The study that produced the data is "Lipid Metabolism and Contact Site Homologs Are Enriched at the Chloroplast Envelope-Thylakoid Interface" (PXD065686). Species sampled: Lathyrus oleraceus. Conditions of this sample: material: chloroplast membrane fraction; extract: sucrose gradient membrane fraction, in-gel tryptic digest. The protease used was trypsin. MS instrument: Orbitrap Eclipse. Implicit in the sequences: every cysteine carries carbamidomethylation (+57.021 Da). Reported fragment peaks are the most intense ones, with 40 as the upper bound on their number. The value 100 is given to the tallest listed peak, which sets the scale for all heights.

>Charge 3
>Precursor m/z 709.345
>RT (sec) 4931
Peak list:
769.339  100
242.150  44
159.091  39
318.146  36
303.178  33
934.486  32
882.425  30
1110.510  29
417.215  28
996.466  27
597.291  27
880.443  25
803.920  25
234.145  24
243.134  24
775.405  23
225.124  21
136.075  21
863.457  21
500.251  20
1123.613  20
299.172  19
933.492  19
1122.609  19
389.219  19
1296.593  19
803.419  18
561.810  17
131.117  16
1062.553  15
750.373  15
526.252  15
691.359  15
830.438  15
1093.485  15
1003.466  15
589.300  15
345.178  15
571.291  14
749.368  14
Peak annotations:
234.15 → y2+ +SK
526.25 → y4+ +YE
597.29 → y5+ +A
769.34 → y7+ +GD
882.43 → y8+ +L
996.47 → y9+ +N
1110.51 → y10+ +N
1296.59 → y11+ +W
242.15 → b2+ +IQ
830.44 → b8+
345.18 → y3-H2O+
1093.49 → y10-NH3+
225.12 → b2-NH3+
318.15 → int PGY
417.22 → int PGYV
589.30 → int PGYVTA
136.08 → Imm-Y
159.09 → Imm-W
Candidate: IQPGYVTAWNNLGDAYESK
Probability correct: 0.99
Not ruled out: none close
Modifications: none
Formula: C96H140N24O31
Calculated monoisotopic mass: 2125.0116 Da
Explained intensity: 54%
Bonds covered: 9 of 18
Source protein: Tetratricopeptide repeat domain-containing protein pyg7 (KIW84_065046, A0A9D5A6Y0)
Protein's organism: Pisum sativum
Precursor neutral mass: 2125.013 Da